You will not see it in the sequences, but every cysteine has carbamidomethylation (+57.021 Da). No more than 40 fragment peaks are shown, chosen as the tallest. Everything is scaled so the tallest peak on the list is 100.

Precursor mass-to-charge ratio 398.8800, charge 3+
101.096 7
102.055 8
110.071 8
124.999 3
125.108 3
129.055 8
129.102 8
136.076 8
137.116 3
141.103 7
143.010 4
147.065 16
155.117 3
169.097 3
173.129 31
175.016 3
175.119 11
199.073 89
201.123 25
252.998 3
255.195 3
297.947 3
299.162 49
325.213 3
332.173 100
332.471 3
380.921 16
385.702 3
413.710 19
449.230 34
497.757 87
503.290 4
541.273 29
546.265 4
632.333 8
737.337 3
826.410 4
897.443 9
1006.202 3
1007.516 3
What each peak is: y1 175.12, y4 503.29, y5 632.33, y7 826.41, y7^2 413.71, y8 897.44, y8^2 449.23, y9^2 497.76, y9^3 332.17, y10^2 541.27, b2 201.12, a2 173.13, int. PA-28 141.10, int. PA 169.10, imm. E 102.06, imm. H 110.07
Top candidate: LSPAGHEEAKR
Confidence: high, 99%
Calculated mass: 1193.6153 Da; Mass error: +2.4 ppm; Matched intensity: 61%; Cleavages seen: 7 of 10; Observed mass: 1193.618 Da; Order not shown by the fragments: G5-H6, E8-K10

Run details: Source species: Homo sapiens. Conditions of this sample: material: prostate tissue (FFPE); method: Super-SILAC spike-in, Q Exactive; extract: whole cell protein extract, FASP, SAX fractionated. The peptide ions were fragmented by HCD.